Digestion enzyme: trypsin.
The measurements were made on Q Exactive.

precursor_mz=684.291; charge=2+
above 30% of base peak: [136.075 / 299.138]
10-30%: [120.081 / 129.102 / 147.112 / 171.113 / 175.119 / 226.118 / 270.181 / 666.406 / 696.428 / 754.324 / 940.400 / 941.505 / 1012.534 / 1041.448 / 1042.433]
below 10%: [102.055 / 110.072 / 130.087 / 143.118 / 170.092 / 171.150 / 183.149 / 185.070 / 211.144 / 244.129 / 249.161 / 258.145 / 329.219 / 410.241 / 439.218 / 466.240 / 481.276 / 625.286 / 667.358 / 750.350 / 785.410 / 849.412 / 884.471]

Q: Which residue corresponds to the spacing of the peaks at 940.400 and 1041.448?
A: gap=101.048; residue=threonine (T); residue mass=101.048

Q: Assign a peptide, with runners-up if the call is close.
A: YYTWEDAYEK
Confidence: very high, 99%

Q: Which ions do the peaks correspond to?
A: 147.112 [y1], 439.218 [y3], 625.286 [y5], 754.324 [y6], 940.400 [y7], 1041.448 [y8], 129.102 [y1-H2O], 130.087 [y1-NH3], 258.145 [y2-H2O], 299.138 [a2], 102.055 [imm(E)], 136.075 [imm(Y)]